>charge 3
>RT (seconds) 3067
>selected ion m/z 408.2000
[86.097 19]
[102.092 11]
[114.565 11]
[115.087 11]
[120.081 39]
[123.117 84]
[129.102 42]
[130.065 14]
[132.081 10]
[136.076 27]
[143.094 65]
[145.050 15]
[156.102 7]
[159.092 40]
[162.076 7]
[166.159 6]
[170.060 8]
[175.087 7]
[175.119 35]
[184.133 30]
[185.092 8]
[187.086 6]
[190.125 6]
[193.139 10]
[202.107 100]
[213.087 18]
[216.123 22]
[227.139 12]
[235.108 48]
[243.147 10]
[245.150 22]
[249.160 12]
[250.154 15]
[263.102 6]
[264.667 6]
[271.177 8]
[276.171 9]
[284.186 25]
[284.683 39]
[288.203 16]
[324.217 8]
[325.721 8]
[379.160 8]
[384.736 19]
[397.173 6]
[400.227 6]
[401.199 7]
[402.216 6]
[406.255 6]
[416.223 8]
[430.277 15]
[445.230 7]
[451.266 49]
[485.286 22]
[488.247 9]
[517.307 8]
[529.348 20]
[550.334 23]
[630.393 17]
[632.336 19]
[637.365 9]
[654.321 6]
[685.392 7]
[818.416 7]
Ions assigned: 175.119: y1 +R; 517.307: y4 +DVK; 632.336: y5 +D; 818.416: y6 +W; 445.230: y7(2+) +A; 263.102: b2 +DF; 250.154: y4-H2O(2+); 401.199: y6-NH3(2+); 235.108: a2; 120.081: imm F; 159.092: imm W
Top candidate: DFAAWDDVKR - 99%
Elemental formula: C55H79N15O17
Precursor mass error: +0.3 ppm
Bonds covered: 6 of 9
Species: Ectocarpus siliculosus
Observed mass: 1221.578 Da
Probable second peptide in the scan: FKPDPSVYLR [z=3] - 276.171: b2; 288.203: y2; 451.266: y3; 488.247: b4; 550.334: y4; 637.365: y5

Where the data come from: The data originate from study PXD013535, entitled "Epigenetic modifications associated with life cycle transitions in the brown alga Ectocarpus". This one is from Ectocarpus siliculosus. Digested with trypsin. The instrument was Q Exactive HF-X, and the fragmentation method was HCD.